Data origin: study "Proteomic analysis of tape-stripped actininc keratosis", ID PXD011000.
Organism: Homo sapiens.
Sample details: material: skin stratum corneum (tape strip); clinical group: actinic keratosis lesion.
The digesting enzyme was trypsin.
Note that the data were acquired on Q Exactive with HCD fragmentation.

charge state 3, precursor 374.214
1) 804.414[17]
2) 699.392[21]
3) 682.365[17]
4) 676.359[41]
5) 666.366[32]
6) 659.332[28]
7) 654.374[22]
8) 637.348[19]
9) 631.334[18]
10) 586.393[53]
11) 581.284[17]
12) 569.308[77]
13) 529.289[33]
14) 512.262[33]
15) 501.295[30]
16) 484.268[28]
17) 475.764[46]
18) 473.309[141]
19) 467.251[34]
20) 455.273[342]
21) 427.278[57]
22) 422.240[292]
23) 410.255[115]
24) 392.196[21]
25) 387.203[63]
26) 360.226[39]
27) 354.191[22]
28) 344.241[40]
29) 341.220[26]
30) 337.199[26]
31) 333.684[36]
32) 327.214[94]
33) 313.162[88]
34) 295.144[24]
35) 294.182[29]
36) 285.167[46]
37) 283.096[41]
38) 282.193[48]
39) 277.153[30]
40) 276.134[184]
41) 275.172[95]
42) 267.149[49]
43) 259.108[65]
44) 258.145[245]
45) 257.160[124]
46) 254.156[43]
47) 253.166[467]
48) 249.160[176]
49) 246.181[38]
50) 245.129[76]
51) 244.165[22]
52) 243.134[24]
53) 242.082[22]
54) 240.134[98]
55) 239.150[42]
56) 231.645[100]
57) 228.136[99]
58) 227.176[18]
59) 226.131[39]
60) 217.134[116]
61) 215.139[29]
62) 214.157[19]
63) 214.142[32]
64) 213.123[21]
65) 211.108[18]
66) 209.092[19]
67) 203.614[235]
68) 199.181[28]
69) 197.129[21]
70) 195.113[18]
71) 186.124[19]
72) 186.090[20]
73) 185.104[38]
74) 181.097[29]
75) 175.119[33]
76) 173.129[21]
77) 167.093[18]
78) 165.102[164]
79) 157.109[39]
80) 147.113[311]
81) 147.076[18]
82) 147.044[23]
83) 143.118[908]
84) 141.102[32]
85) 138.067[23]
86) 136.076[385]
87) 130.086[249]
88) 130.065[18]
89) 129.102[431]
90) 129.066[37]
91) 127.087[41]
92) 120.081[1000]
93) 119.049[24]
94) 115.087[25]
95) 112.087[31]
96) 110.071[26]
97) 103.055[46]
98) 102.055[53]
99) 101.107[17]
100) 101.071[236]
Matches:
1. (+57.02)-LRQPFFQK (good)
Modified residues: carbamidomethylation on the N-terminus; Monoisotopic mass: 1119.6189 Da; Backbone bonds with an ion: 7 of 7; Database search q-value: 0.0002
Peak labels: immonium F (120.081), a1 (143.118), y1-H2O (129.102), b3 (455.273), y1 (147.113), y3 (422.240), y1-NH3 (130.086), y2-NH3 (258.145), immonium Q (101.071), internal FQ (276.134), y2-H2O (257.160), internal PF-CO (217.134), y2 (275.172), b2 (327.214), y4 (569.308), internal PF (245.129), a3 (427.278), internal FF-CO (267.149), internal RQ (285.167), y7 2+ (475.764), y5 2+ (333.684), y7-NH3 2+ (467.251), internal RQPF (529.289), y5 (666.366), immonium R-NH3 (112.087), internal FF (295.144), internal PFF (392.196), b5 (699.392), b5-NH3 (682.365), immonium K (101.107)